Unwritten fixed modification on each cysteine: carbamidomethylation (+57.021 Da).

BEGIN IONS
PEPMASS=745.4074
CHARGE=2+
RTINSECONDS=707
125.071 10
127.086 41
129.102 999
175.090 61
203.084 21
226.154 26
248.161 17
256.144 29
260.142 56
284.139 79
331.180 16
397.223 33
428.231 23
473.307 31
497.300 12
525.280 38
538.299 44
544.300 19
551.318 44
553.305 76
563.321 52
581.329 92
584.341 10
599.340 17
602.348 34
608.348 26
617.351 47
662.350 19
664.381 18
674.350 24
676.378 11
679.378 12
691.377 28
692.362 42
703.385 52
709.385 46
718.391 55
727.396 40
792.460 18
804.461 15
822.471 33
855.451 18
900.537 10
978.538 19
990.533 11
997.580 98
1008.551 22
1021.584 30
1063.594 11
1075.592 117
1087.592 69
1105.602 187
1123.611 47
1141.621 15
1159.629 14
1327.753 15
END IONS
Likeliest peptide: AMKPWIQPK[+162.0528]TK
P(correct): 0.40
Could also be: none in contention
Fragment annotation: 129.102 (y1-H2O), 175.090 (a2), 203.084 (b2), 248.161 (y2), 331.180 (b3), 428.231 (b4), 538.299 (y3), 617.351 (y4-H2O), 709.385 (b6-H2O), 727.396 (b6), 855.451 (b7), 1141.621 (y8-H2O), 1159.629 (y8)

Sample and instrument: organism=Homo sapiens. Conditions of this sample: material: ancient tooth. The peptides result from digestion with trypsin. The instrument used was Orbitrap Exploris 480.